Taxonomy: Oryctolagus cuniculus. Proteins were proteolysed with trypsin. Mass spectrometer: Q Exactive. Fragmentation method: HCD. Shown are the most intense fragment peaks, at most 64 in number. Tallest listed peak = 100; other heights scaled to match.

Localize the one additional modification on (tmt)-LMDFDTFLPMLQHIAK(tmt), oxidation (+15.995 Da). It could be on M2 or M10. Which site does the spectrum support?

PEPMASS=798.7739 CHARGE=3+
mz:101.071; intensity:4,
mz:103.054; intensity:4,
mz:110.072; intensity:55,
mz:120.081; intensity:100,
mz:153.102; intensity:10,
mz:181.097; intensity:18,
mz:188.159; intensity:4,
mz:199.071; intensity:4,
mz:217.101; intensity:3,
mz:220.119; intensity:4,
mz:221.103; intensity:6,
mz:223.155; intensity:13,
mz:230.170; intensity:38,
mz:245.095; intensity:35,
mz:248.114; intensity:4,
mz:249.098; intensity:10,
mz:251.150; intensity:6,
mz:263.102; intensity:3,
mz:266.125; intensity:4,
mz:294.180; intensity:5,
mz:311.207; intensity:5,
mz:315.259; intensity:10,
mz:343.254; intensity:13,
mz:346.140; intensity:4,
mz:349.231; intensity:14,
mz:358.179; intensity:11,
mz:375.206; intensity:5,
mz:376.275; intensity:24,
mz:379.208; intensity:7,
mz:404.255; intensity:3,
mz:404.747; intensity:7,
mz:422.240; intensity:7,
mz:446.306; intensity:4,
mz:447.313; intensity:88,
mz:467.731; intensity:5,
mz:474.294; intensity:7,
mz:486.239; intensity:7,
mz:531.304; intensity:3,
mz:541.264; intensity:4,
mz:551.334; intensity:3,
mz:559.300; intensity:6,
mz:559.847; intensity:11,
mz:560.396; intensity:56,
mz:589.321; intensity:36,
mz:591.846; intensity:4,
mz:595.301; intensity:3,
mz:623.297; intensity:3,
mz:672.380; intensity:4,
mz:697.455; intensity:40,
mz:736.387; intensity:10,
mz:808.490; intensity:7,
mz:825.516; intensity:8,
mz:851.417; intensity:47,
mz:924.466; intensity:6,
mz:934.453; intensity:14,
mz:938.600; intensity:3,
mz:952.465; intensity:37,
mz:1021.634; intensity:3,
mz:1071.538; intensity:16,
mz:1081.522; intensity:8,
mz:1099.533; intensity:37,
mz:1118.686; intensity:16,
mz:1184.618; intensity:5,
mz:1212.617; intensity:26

Fits M10, not M2: b5+ at 851.417, b6+ at 952.465 and b7+ at 1099.533. site: M10 | peptide: (tmt)-LMDFDTFLPM(ox)LQHIAK(tmt).

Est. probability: 99%
Ion assignments: 376.275 y1+; 447.313 y2+; 560.396 y3+; 697.455 y4+; 349.231 y4++; 825.516 y5+; 938.600 y6+; 591.846 y8++; 343.254 b1+; 474.294 b2+; 589.321 b3+; 736.387 b4+; 851.417 b5+; 952.465 b6+; 1099.533 b7+; 1212.617 b8+; 808.490 y5-NH3+; 404.747 y5-NH3++; 1021.634 y7-CH4SO+; 1118.686 y8-CH4SO+; 559.847 y8-CH4SO++; 934.453 b6-H2O+; 1081.522 b7-H2O+; 315.259 a1+; 924.466 a6+; 1071.538 a7+; 1184.618 a8+; 217.101 int(PM(ox)-CO); 223.155 int(HI-CO); 245.095 int(PM(ox)); 251.150 int(HI); 263.102 int(DF); 266.125 int(QH); 358.179 int(LPM(ox)); 379.208 int(LQH); 486.239 int(PM(ox)LQ); 623.297 int(PM(ox)LQH); 101.071 imm Q; 110.072 imm H; 120.081 imm F; 230.170 whole tag